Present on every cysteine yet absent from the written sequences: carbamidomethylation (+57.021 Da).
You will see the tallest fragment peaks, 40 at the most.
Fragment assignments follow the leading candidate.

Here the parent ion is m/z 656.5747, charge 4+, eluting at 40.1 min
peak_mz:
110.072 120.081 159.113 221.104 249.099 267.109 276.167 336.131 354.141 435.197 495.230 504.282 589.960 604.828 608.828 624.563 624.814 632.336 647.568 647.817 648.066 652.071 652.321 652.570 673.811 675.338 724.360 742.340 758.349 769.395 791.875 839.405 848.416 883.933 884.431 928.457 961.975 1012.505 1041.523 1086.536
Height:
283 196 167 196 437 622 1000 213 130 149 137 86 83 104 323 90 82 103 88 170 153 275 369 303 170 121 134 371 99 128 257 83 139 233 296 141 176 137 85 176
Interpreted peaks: y2+ at 276.167; b2+ at 267.109; b2-H2O+ at 249.099; y12++ at 742.340; precursor-NH3++++ at 652.321; precursor-NH3++++ iso1 at 652.570; y7+ at 884.431; H immonium at 110.072; precursor-H2O++++ at 652.071; y13++ at 791.875; y15++ at 883.933; b3-H2O+ at 336.131; F immonium at 120.081; y17++ at 961.975; y11++ at 673.811; b4-H2O+ at 435.197; b9+ at 928.457; y14++ at 848.416; y12+++ at 495.230; y19+++ at 724.360; b3+ at 354.141; y6+ at 769.395; y18+++ at 675.338; y5+ at 632.336; b7+ at 758.349; y4+ at 504.282; b8-H2O+ at 839.405
Best hit: EHSVFTGVAIVHCSSKDHQLDTR
Assignment confidence: 0.99
Intensity explained: 78% | Bonds covered: 16 of 22 | Organism: Homo sapiens | Order taken from the database: E1-H2, C13-K16, L20-D21, T22-R23

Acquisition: Taxonomy: Homo sapiens. Conditions of this sample: extract: whole proteome; method: triplex SILAC (light/medium/heavy), basic reversed-phase fractionation, Q Exactive; silac mix: light DMSO, medium lenalidomide 1 uM, heavy lenalidomide 10 uM; fraction: 09. Proteolysis was carried out with trypsin. Tandem mass spectra were obtained by HCD.